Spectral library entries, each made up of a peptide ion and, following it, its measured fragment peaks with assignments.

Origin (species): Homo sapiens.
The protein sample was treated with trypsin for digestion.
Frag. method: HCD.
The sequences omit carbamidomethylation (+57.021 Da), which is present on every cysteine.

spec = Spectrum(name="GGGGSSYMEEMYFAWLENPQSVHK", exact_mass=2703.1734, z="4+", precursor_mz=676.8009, data=[(101.072, 848, "immonium Q"), (102.056, 1307, "immonium E"), (103.055, 491), (104.053, 2622, "immonium M"), (110.072, 809, "immonium H"), (115.051, 439, "b2"), (119.050, 506), (120.081, 6704, "immonium F"), (129.103, 456, "y1-18"), (130.066, 1273), (132.081, 841), (133.043, 1033), (136.076, 7900, "immonium Y"), (147.113, 919, "y1"), (159.092, 6851, "immonium W"), (170.061, 419), (175.119, 1300), (177.103, 626), (178.065, 426), (184.072, 347), (185.165, 376), (187.087, 931), (191.118, 507, "internal-FA-28"), (199.181, 559), (215.140, 415, "internal-LE-28"), (219.114, 522, "internal-FA"), (221.643, 1130), (223.108, 467), (226.083, 453), (228.135, 403), (229.093, 523, "b4"), (230.130, 587, "internal-AW-28"), (242.150, 420), (243.109, 415), (243.134, 587, "internal-LE"), (255.150, 567), (258.124, 1884, "internal-AW"), (259.093, 392, "internal-EE"), (261.090, 520, "internal-ME"), (266.161, 659, "y2-18"), (267.117, 732, "internal-YM-28"), (272.176, 1599, "internal-WL-28"), (283.145, 1394, "internal-YF-28"), (284.172, 1349, "y2"), (289.097, 1149), (295.112, 446, "internal-YM"), (300.171, 635, "internal-WL"), (311.140, 860, "internal-YF"), (313.151, 411, "internal-PQS"), (340.126, 492), (341.147, 432, "internal-ENP"), (345.225, 685), (348.195, 484, "y6^2"), (371.208, 349, "internal-AWL"), (382.176, 801, "internal-YFA"), (390.134, 521, "internal-MEE"), (400.231, 411), (405.192, 1020, "internal-FAW"), (405.219, 523, "y7^2"), (425.250, 616), (429.214, 350, "internal-WLE"), (442.183, 439, "internal-MYF"), (442.278, 10000), (455.190, 627), (470.273, 898, "y4"), (526.281, 1181, "y9^2"), (530.201, 410), (548.210, 580, "b7-18"), (555.362, 956), (568.274, 1421), (569.269, 369), (586.284, 389), (610.808, 859, "y10-17^2"), (612.382, 584), (619.321, 1666, "y10^2"), (639.307, 851), (640.293, 529), (654.839, 1201, "y11^2"), (657.314, 760), (659.349, 381), (669.405, 551), (679.252, 427, "b8-18"), (695.384, 3972, "y6"), (728.373, 790, "y12^2"), (783.447, 723), (809.427, 2542, "y7"), (826.305, 373, "b9"), (911.513, 418), (915.446, 390), (920.458, 470, "y8-18"), (937.337, 864, "b10-18"), (938.470, 3313, "y8"), (955.348, 942, "b10"), (1024.590, 377), (1051.554, 2390, "y9"), (1068.382, 485, "b11-18"), (1086.388, 815, "b11"), (1112.502, 394), (1237.637, 889, "y10"), (1308.665, 582, "y11")])
ID confidence: 99%

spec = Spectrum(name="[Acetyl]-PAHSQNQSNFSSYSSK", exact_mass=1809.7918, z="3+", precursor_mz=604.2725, data=[(101.070, 2458), (102.054, 1274), (105.065, 1771), (110.071, 1826, "immonium H"), (112.075, 3020, "a1"), (120.081, 5283, "immonium F"), (124.162, 1118), (129.102, 2688), (136.076, 2402, "immonium Y"), (147.077, 1068), (147.112, 3760, "y1"), (150.536, 997), (165.340, 1033), (173.129, 5488), (183.113, 2043, "a2"), (193.098, 1818, "b2-18"), (201.124, 6074), (214.917, 1110), (225.705, 1204), (234.145, 2124, "y2"), (290.098, 1586), (321.178, 3735, "y3"), (339.159, 2163, "b6^2"), (358.251, 1105), (360.321, 1096), (403.186, 3320, "b7^2"), (438.199, 1470, "b8-17^2"), (468.474, 1304), (484.247, 2122, "y4"), (491.422, 1103), (498.090, 1124), (518.478, 1261), (547.272, 5786), (563.265, 2277, "b5"), (571.279, 4055, "y5"), (580.770, 1329), (658.303, 5527, "y6"), (659.317, 3015), (677.312, 3364, "b6"), (707.301, 7095), (708.330, 1305), (805.373, 7134, "b7"), (884.092, 1417), (919.437, 3677, "y8"), (921.427, 2971), (989.448, 3149, "y9-17"), (991.684, 1193), (1006.481, 3887), (1008.430, 9873), (1095.464, 10000), (1316.935, 1370), (1481.146, 1198)])
ID confidence: 99%

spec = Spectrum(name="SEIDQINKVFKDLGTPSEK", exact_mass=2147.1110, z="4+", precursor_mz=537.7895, data=[(101.072, 2979, "immonium Q"), (102.056, 1309, "immonium E"), (104.053, 919), (110.072, 1095), (115.087, 743), (120.081, 5483, "immonium F"), (126.056, 2803), (129.066, 1136), (129.103, 4314, "y1-18"), (130.087, 947, "y1-17"), (133.128, 854), (136.076, 2234), (137.117, 905), (143.082, 825), (147.113, 1757, "y1"), (154.051, 2598), (157.134, 1716), (171.077, 2559), (185.130, 1282), (189.088, 10000, "a2"), (197.129, 1204), (199.181, 1105), (200.104, 779), (201.123, 1519), (215.140, 1194), (217.083, 5908, "b2"), (227.176, 1361), (228.135, 807), (229.119, 983), (233.166, 733), (242.150, 750), (244.093, 1721), (296.694, 1401), (297.199, 802), (299.062, 897), (313.189, 714), (351.239, 858), (353.236, 942), (354.224, 1931), (357.178, 1770, "internal-IDQ"), (381.245, 751), (381.747, 1840), (450.291, 1747), (457.289, 730), (460.242, 3320, "y4"), (464.325, 2759), (467.313, 1372), (481.351, 757), (516.812, 1071), (561.294, 914, "y5"), (563.311, 819), (565.310, 1432), (571.331, 2695), (576.301, 888), (577.816, 1028), (580.396, 1827), (584.811, 847), (586.821, 993), (592.383, 6089), (601.321, 816), (606.992, 1211, "y16^3"), (611.331, 1152), (618.308, 1906, "y6"), (639.017, 728), (641.830, 802), (644.691, 3037, "y17^3"), (651.430, 3284), (654.705, 728), (678.392, 1220), (678.879, 825), (679.385, 905), (684.415, 1715), (698.371, 930), (705.463, 1077), (731.395, 995, "y7"), (731.899, 1151, "y13^2"), (732.402, 1741, "y13^2 13C"), (733.894, 1098), (734.391, 1444), (762.488, 3550), (779.495, 2202), (780.485, 757), (788.439, 1154, "y14^2"), (788.941, 1593, "y14^2 13C"), (833.531, 1172), (834.524, 757), (843.958, 768, "y15-17^2"), (844.453, 1160, "y15-17^2 13C"), (846.417, 2720, "y8"), (850.518, 1300), (852.475, 717, "y15^2"), (862.464, 779), (868.530, 1126), (907.551, 2322), (908.542, 737), (909.983, 2120, "y16^2"), (974.513, 742, "y9"), (975.525, 1017), (1020.624, 853), (1121.578, 1033, "y10")])
ID confidence: 99%

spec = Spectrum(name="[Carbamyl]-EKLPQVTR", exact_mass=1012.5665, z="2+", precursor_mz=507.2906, data=[(120.080, 109), (129.102, 3250), (130.086, 130), (136.075, 257), (145.060, 136, "a1"), (147.112, 238), (155.081, 109), (159.091, 101), (173.055, 183, "b1"), (175.118, 682, "y1"), (197.128, 140), (197.164, 258), (215.138, 109), (222.123, 179), (224.175, 104), (226.118, 453, "internal-PQ"), (240.133, 1632), (244.092, 338), (258.144, 475), (266.113, 517), (270.180, 296), (276.166, 197, "y2"), (283.139, 156, "b2-18"), (284.123, 136, "b2-17"), (300.676, 818, "y5^2"), (301.150, 390, "b2"), (325.186, 281, "internal-PQV"), (325.222, 127), (333.212, 183), (335.207, 256), (343.233, 115), (353.217, 615), (369.211, 163), (371.227, 974), (375.233, 230, "y3"), (379.194, 162), (386.239, 129, "a3"), (396.222, 643, "b3-18"), (397.206, 155, "b3-17"), (414.233, 779, "b3"), (421.265, 224, "y7^2"), (458.306, 147), (476.781, 146), (503.292, 344, "y4"), (529.333, 647), (583.318, 403, "y5-17"), (600.344, 10000, "y5"), (639.379, 136), (640.366, 271), (658.386, 169), (699.401, 112), (713.428, 2020, "y6"), (841.522, 389, "y7")])
ID confidence: 99%

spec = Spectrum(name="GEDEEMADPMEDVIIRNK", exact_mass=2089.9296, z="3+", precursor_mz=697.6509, data=[(102.055, 2015, "immonium E"), (104.053, 1146, "immonium M"), (110.071, 655), (120.081, 1631), (124.040, 1022), (129.102, 765, "y1-18"), (130.050, 400), (130.087, 723, "y1-17"), (136.076, 762), (141.066, 3286), (143.118, 718), (147.113, 1321, "y1"), (153.102, 578), (159.077, 4607, "a2"), (159.091, 493), (167.082, 436), (171.113, 541), (173.128, 213), (185.092, 586, "internal-DP-28"), (185.165, 1482, "internal-VI-28"), (187.071, 5098, "b2"), (199.071, 576), (201.106, 1108, "internal-PM-28"), (213.087, 638, "internal-DP"), (213.160, 648, "internal-VI"), (217.082, 1809, "internal-ED-28"), (227.066, 636, "internal-ED-18"), (229.100, 766, "internal-PM"), (230.114, 432), (233.095, 760, "internal-EM-28"), (241.082, 603, "internal-EE-18"), (243.079, 214, "internal-EM-18"), (245.077, 4150, "internal-ED"), (259.092, 722, "internal-EE"), (261.091, 405, "internal-EM"), (261.156, 632, "y2"), (271.094, 210), (284.088, 781, "b3-18"), (284.123, 387, "internal-ADP"), (298.104, 232), (302.098, 2822, "b3"), (318.113, 867, "internal-MAD"), (356.107, 884, "internal-EDE-18"), (358.142, 834, "internal-PME"), (369.262, 638), (372.122, 444), (374.119, 2493, "internal-EDE"), (395.119, 222), (403.146, 232, "a4"), (413.131, 447, "b4-18"), (415.164, 207, "internal-MADP"), (417.257, 1509, "y3"), (429.146, 363), (431.141, 681, "b4"), (473.170, 1367, "internal-DPME"), (489.232, 583), (498.245, 468), (505.158, 248, "internal-DEEM"), (530.342, 1470, "y4"), (542.174, 244, "b5-18"), (560.181, 218, "b5"), (562.283, 225), (576.195, 211), (598.823, 529, "y10-18^2"), (599.323, 703, "y10-17^2"), (607.832, 10000, "y10^2"), (618.309, 237), (643.425, 1979, "y5"), (665.345, 2729, "y11^2"), (689.347, 889), (691.221, 235, "b6"), (700.864, 2510, "y12^2"), (738.366, 434), (742.491, 1542, "y6"), (766.385, 3000, "y13^2"), (802.428, 554), (821.899, 943, "y14-18^2"), (830.905, 1598, "y14^2"), (857.522, 1991, "y7"), (885.947, 420), (886.409, 490), (895.418, 417), (895.923, 567), (931.465, 532), (944.921, 423), (952.946, 1292, "y16^2"), (953.430, 1318), (954.457, 243), (969.537, 377, "y8-17"), (977.454, 418), (986.563, 2157, "y8"), (995.483, 852), (1086.563, 427), (1117.603, 874, "y9"), (1118.588, 384), (1184.470, 1422), (1197.610, 315), (1214.656, 4236, "y10"), (1329.681, 877, "y11"), (1400.714, 665, "y12")])
ID confidence: 99%